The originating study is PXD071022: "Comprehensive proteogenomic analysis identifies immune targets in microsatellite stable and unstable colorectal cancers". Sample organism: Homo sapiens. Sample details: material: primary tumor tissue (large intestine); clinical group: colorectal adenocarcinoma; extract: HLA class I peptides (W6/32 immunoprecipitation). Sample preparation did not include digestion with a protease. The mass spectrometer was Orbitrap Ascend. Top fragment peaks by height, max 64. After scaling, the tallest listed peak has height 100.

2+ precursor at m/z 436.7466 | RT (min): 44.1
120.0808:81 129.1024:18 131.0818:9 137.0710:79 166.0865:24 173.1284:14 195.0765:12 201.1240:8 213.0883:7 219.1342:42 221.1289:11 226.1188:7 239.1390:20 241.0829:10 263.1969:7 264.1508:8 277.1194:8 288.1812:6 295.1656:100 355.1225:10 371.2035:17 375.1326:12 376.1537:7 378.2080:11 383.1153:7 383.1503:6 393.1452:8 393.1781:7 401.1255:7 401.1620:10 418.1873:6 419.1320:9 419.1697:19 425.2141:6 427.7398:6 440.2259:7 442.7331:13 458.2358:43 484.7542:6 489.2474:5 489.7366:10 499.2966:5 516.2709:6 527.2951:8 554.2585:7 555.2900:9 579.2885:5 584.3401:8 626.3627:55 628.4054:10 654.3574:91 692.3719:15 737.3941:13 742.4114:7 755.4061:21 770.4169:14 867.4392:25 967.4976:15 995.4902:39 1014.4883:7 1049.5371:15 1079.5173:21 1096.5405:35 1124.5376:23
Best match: RVDSPVTV
ID confidence: secure, 99%
Calculated monoisotopic mass: 871.4763 Da; Matched intensity: 29%; Cleavages seen: 5 of 7; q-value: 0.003; From protein: Serine/threonine-protein phosphatase 4 catalytic subunit (PPP4C, P60510); Location: 44-51; Neutral mass: 871.479 Da; Stretches of unproven order: R1-D3
Annotated peaks:
120.0808 81 unknown
129.1024 18 unknown
131.0818 9 unknown
137.0710 79 unknown
166.0865 24 unknown
173.1284 14 unknown
195.0765 12 unknown
201.1240 8 y2-H2O
213.0883 7 unknown
219.1342 42 y2
221.1289 11 unknown
226.1188 7 unknown
239.1390 20 unknown
241.0829 10 unknown
263.1969 7 unknown
264.1508 8 unknown
277.1194 8 unknown
288.1812 6 unknown
295.1656 100 unknown
355.1225 10 unknown
371.2035 17 b3
375.1326 12 unknown
376.1537 7 unknown
378.2080 11 b7(2+)
383.1153 7 unknown
383.1503 6 unknown
393.1452 8 unknown
393.1781 7 unknown
401.1255 7 unknown
401.1620 10 unknown
418.1873 6 unknown
419.1320 9 unknown
419.1697 19 unknown
425.2141 6 unknown
427.7398 6 parent-H2O(2+)
440.2259 7 b4-H2O
442.7331 13 unknown
458.2358 43 b4
484.7542 6 unknown
489.2474 5 unknown
489.7366 10 unknown
499.2966 5 unknown
516.2709 6 unknown
527.2951 8 a5
554.2585 7 unknown
555.2900 9 b5
579.2885 5 unknown
584.3401 8 unknown
626.3627 55 a6
628.4054 10 unknown
654.3574 91 b6
692.3719 15 unknown
737.3941 13 b7-H2O
742.4114 7 unknown
755.4061 21 b7
770.4169 14 unknown
867.4392 25 unknown
967.4976 15 unknown
995.4902 39 unknown
1014.4883 7 unknown
1049.5371 15 unknown
1079.5173 21 unknown
1096.5405 35 unknown
1124.5376 23 unknown